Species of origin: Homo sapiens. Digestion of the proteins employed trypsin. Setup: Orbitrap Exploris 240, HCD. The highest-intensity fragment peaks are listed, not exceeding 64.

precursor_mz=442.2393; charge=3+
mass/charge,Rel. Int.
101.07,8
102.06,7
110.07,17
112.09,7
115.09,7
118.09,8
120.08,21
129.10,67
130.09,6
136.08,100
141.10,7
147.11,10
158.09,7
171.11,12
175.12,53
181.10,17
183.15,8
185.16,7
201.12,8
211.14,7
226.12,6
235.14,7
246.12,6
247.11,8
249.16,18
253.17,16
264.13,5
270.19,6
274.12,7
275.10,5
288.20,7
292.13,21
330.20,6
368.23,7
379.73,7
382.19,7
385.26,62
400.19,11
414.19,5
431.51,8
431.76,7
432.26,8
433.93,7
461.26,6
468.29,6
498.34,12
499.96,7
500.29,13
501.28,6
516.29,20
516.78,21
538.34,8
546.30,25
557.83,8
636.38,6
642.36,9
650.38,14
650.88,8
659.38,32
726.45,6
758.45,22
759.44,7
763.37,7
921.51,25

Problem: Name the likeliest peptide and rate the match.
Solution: HKM(ox)GEEVIPLR 0.98

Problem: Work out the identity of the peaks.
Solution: 102.06 is immonium E, 110.07 is immonium H, 112.09 is immonium R-NH3, 158.09 is y1-NH3, 175.12 is y1, 270.19 is y2-H2O, 288.20 is y2, 368.23 is y3-NH3, 385.26 is y3, 414.19 is b7²⁺, 498.34 is y4, 726.45 is y6, 763.37 is b7-CH4SO

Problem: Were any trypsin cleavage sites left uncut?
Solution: Missed cleavage count: 1; located after K2.

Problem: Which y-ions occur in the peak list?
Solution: y1, y2, y3, y4 and y6.

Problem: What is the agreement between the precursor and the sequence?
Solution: m/z (calc) = 442.2396; error = -0.6 ppm.